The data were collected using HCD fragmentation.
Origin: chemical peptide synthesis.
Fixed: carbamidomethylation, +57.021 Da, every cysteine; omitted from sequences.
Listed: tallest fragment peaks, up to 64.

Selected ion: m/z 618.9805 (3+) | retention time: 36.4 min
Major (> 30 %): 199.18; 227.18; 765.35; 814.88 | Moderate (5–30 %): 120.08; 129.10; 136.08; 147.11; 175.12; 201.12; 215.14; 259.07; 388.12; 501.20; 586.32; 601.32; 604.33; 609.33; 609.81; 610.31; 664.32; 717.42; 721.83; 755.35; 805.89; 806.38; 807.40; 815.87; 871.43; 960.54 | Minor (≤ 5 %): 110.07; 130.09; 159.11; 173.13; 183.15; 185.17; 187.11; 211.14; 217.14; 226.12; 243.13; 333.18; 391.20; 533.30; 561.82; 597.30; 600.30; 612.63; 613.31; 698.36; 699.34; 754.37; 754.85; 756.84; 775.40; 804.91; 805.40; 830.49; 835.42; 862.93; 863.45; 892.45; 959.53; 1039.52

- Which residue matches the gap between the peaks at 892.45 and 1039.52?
  Spacing 147.07 -> phenylalanine (F), residue mass 147.07.

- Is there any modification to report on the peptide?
  Modifications to report: none.

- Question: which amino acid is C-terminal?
  Lysine, symbol K.

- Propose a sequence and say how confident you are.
  LLVSDSNSFMERESLK
Match probability: 99%
Lower-ranked matches: none

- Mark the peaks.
  y1 = 147.11; y7 = 892.45; y8 = 1039.52; y11^2+ = 664.32; y12^2+ = 721.83; y13^2+ = 765.35; y14^2+ = 814.88; y15^2+ = 871.43; b2 = 227.18; b13^2+ = 754.85; y1-18 = 129.10; y1-17 = 130.09; y13-17^2+ = 756.84; y14-17^2+ = 806.38; a2 = 199.18; internal VS-28 = 159.11; internal SL-28 = 173.13; internal VS = 187.11; internal SL = 201.12; imm. F = 120.08; b13^2+ 13C = 755.35

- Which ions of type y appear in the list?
  y1, y7, y8, y11, y12, y13, y14 and y15.

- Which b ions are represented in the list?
  b2 and b13.